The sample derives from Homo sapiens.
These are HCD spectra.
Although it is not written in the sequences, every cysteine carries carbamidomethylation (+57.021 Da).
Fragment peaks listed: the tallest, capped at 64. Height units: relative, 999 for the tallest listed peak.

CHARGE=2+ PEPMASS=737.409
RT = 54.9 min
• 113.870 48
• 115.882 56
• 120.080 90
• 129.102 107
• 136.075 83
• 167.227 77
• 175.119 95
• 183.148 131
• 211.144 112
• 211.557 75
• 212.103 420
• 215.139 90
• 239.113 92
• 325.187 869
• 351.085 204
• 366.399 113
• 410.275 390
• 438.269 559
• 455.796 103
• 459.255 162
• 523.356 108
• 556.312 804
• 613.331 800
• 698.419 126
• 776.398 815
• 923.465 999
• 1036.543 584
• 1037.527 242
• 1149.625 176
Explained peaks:
459.26  y5+
556.31  y6+ +P
613.33  y7+ +G
776.40  y8+ +Y
923.47  y9+ +F
1036.54  y10+ +L
1149.63  y11+ +L
211.14  b2+ +LP
325.19  b3+ +N
438.27  b4+ +L
698.42  b6+ +LF
129.10  y1-H2O+
183.15  a2+
410.28  a4+
212.10  internal PN
120.08  immonium F
136.08  immonium Y
Leading candidate: LPNLLFYGPPGTGK
Confidence: 99%
Monoisotopic mass: 1472.8028 Da | Source protein: Replication factor C subunit 4 (RFC4, P35249) | Residues: 71-84 | Protein's organism: Homo sapiens | Measured neutral mass: 1472.803 Da | Stretches of unproven order: L1-P2, P10-K14